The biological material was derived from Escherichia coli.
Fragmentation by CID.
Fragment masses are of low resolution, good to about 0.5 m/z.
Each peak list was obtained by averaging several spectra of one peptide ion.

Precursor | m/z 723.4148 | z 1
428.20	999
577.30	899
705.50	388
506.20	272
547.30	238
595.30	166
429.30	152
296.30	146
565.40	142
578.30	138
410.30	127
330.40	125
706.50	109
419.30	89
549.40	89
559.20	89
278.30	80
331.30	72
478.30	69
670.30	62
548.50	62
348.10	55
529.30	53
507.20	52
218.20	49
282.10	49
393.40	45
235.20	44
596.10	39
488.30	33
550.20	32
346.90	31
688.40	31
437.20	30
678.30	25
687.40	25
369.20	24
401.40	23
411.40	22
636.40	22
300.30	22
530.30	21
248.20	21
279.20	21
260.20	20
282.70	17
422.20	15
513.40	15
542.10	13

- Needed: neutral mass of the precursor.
  722.408 Da, calculated as (m/z − 1.00728) × 1.

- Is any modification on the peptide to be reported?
  No, there is none to report.

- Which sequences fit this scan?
  SAHPLAK
P(correct): 0.99
Not ruled out: none in contention

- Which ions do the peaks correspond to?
  296.30 is b3, 428.20 is y4, 429.30 is y4 M+1, 506.20 is b5, 507.20 is b5 M+1, 549.40 is a6, 559.20 is b6-H2O, 565.40 is y5, 577.30 is b6, 578.30 is b6 M+1, 705.50 is precursor-H2O

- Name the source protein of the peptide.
  Hydrogenase-1 small chain (hyaA, P69739), residues 72 to 78.

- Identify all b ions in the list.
  b3, b5 and b6.